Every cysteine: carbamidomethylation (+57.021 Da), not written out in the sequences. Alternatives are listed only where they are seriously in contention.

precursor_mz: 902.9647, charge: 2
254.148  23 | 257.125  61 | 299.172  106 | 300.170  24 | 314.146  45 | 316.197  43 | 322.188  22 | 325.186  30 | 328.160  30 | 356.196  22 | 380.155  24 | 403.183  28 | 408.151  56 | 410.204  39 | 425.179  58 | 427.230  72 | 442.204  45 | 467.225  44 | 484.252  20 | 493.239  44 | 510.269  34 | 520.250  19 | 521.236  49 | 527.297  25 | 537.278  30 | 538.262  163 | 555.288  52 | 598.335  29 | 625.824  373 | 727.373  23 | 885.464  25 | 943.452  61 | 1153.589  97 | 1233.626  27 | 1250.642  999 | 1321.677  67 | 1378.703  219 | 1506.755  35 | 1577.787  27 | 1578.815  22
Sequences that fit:
1. LNAQGAPPLSEEYLFR | 99%
Mods: none
Chemical formula: C82H125N21O25
Monoisotopic mass: 1803.9155 Da
Error: -0.4 ppm
Explained intensity: 83%
Bond coverage: 10 of 15
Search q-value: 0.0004
Measured neutral mass: 1803.915 Da
Specificity: one end was not made by the enzyme
Peak identities:
254.148  23 "none" | 257.125  61 "internal AQG" | 299.172  106 "b3" | 300.170  24 "none" | 314.146  45 "internal NAQ" | 316.197  43 "none" | 322.188  22 "y2" | 325.186  30 "none" | 328.160  30 "internal AQGA" | 356.196  22 "none" | 380.155  24 "none" | 403.183  28 "none" | 408.151  56 "none" | 410.204  39 "b4-17" | 425.179  58 "none" | 427.230  72 "b4" | 442.204  45 "none" | 467.225  44 "b5-17" | 484.252  20 "b5" | 493.239  44 "none" | 510.269  34 "none" | 520.250  19 "none" | 521.236  49 "none" | 527.297  25 "a6" | 537.278  30 "b6-18" | 538.262  163 "b6-17" | 555.288  52 "b6" | 598.335  29 "y4" | 625.824  373 "y10(2+)" | 727.373  23 "y5" | 885.464  25 "none" | 943.452  61 "y7" | 1153.589  97 "y9" | 1233.626  27 "y10-17" | 1250.642  999 "y10" | 1321.677  67 "y11" | 1378.703  219 "y12" | 1506.755  35 "y13" | 1577.787  27 "y14" | 1578.815  22 "none"

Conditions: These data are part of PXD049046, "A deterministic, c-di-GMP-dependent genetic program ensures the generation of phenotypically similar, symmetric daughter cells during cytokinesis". The origin of the sample is Myxococcus xanthus. Recorded for this sample: material: cells; treatment: biotin 100 µM and cephalexin 35 µg/ml; time: 4 h; medium: 1% CTT liquid medium; extract: streptavidin enrichment of biotinylated proteins, on-bead tryptic digest. Digestion protease: trypsin. Spectra were acquired by HCD fragmentation; the instrument was Orbitrap Exploris 480.